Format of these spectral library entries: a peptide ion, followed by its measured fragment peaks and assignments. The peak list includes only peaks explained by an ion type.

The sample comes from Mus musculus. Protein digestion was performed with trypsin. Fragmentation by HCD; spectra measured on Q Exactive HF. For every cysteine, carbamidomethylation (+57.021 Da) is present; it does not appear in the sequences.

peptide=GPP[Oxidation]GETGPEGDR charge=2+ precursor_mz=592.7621
127.09: 100 a2
141.07: 3 internal TG-18
143.08: 4 internal P[Oxidation]G-28
155.08: 49 b2
159.08: 3 internal TG
171.08: 9 internal P[Oxidation]G
175.12: 9 y1
187.07: 2 internal GE
268.13: 6 b3
325.15: 2 b4
347.17: 3 y3
454.20: 6 b5
515.73: 6 y10^2
564.25: 11 y11^2
573.26: 2 y5
630.28: 14 y6
731.34: 17 y7
860.38: 4 y8
917.39: 10 y9
1012.44: 3 y10-18
1030.44: 61 y10
Est. probability: 0.90

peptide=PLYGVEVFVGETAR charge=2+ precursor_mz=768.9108
120.08: 19 immonium F
136.08: 26 immonium Y
175.12: 8 y1
183.15: 100 a2
211.15: 69 b2
221.09: 5 internal YG
374.21: 6 b3
431.23: 29 b4
533.27: 22 y5
632.34: 24 y6
659.34: 8 b6
758.42: 6 b7
779.41: 54 y7
878.48: 34 y8
989.50: 8 y9-18
1007.52: 66 y9
1106.59: 15 y10
1163.61: 70 y11
1326.68: 89 y12
Est. probability: 0.99